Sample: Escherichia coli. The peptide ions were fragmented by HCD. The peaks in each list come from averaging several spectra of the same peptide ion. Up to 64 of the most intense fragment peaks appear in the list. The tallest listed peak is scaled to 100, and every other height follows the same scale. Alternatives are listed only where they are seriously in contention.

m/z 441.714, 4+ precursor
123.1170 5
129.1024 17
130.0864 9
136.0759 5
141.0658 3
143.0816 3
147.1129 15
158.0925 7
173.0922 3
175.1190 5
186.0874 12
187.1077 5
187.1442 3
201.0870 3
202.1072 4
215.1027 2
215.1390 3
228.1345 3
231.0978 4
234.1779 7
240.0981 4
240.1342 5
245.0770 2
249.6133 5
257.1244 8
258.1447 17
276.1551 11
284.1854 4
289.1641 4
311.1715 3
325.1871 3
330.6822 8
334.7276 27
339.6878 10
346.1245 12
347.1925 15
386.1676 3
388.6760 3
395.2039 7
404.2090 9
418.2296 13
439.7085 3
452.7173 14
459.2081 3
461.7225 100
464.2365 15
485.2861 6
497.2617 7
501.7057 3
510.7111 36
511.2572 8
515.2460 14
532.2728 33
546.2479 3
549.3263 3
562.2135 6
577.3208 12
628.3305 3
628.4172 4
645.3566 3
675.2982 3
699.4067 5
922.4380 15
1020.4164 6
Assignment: SRTH[Phospho]LTEDVINAAEK 99%
PTMs: phosphorylation on H4; Elemental formula: C70H119N22O29P; Intensity explained: 39%; From protein: D-3-phosphoglycerate dehydrogenase (serA, P0A9T0)
Fragment matches: 129.1024: y1-H2O | 130.0864: y1-NH3 | 147.1129: y1 | 257.1244: int(NAA) | 258.1447: y2-H2O | 276.1551: y2 | 346.1245: int(TED) | 347.1925: y3 | 386.1676: int(NAAE) | 388.6760: b6^2 | 418.2296: y4 | 459.2081: int(LTED) | 501.7057: b8-H2O^2 | 510.7111: b8^2 | 515.2460: y5-NH3 | 532.2728: y5 | 562.2135: b4 | 628.3305: y6-NH3 | 645.3566: y6 | 675.2982: b5 | 1020.4164: b8